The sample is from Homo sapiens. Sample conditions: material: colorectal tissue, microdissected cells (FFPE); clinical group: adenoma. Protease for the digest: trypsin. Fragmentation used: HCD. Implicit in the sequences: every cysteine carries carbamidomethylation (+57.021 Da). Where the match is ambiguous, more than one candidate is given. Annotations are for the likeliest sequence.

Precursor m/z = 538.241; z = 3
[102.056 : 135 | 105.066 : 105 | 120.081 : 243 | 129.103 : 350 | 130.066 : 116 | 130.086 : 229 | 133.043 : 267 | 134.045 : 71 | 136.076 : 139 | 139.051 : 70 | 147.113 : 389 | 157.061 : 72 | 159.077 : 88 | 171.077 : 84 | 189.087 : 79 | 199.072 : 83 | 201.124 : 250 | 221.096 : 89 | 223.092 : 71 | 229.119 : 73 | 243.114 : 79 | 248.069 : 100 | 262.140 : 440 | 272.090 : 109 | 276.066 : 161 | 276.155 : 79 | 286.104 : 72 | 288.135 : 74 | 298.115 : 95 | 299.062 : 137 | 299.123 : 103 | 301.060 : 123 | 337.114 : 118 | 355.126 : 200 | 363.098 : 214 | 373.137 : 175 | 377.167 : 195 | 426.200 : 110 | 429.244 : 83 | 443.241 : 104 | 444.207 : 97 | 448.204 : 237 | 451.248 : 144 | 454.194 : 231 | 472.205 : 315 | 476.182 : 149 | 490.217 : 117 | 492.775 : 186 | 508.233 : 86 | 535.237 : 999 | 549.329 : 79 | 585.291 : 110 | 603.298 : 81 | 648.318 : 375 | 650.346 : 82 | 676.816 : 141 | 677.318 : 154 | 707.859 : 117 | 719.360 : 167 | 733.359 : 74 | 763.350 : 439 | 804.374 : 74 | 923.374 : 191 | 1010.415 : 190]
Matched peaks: 102.06 = a_1, 129.10 = y_1-18, 130.09 = y_1-17, 133.04 = C(cam) immonium, 134.05 = C(cam) immonium iso1, 147.11 = y_1, 159.08 = int SA, 189.09 = y_3(2+), 199.07 = b_2-18, 201.12 = int LS, 229.12 = int DI, 248.07 = int SC, 262.14 = y_2, 276.07 = int CD, 286.10 = b_3-18, 363.10 = int SCD, 373.14 = b_4-18, 377.17 = y_3, 448.20 = y_4, 472.21 = b_5-18, 476.18 = int LSCD, 490.22 = b_5, 535.24 = y_5, 585.29 = b_6-18, 603.30 = b_6, 648.32 = y_6, 763.35 = y_7, 923.37 = y_8, 1010.42 = y_9
Peptide candidates:
1. ESSSVLSCDISADDK: 99%
Elemental formula: C63H105N17O30S
Calculated monoisotopic mass: 1611.6934 Da
Explained intensity: 62%
Cleavages seen: 10 of 14
Protein: Transducin-like enhancer protein 3 (TLE3, Q04726)
Precursor neutral mass: 1611.701 Da